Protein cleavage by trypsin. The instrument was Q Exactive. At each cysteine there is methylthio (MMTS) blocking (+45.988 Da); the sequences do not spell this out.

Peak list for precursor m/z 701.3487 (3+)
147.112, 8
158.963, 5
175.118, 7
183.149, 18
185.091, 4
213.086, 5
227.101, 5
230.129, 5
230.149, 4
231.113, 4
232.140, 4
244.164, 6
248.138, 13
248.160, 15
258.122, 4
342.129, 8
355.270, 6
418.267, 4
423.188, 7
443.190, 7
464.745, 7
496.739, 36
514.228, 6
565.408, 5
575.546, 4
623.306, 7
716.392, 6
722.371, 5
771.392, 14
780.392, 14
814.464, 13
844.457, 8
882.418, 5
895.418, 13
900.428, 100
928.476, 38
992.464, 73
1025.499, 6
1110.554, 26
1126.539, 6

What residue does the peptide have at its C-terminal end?
Residue: lysine (K).

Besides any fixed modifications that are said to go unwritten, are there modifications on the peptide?
Yes, modified as follows: deamidation on N4 and oxidation on M13.

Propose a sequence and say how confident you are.
KLLN(deam)GDEEPLPDM(ox)NTGITK, high

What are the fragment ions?
147.112 [y1+], 185.091 [internal-PD-CO], 213.086 [internal-PD], 227.101 [internal-EP], 230.149 [y2-H2O+], 248.160 [y2+], 355.270 [b3+], 418.267 [y4+], 496.739 [y9++], 716.392 [y7-CH4SO+], 771.392 [b7+], 780.392 [y7+], 882.418 [b8-H2O+], 895.418 [y8+], 900.428 [b8+], 928.476 [y9-CH4SO+], 992.464 [y9+], 1110.554 [b10+]

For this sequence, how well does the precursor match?
The computed m/z is 701.3489; the error is therefore -0.3 ppm.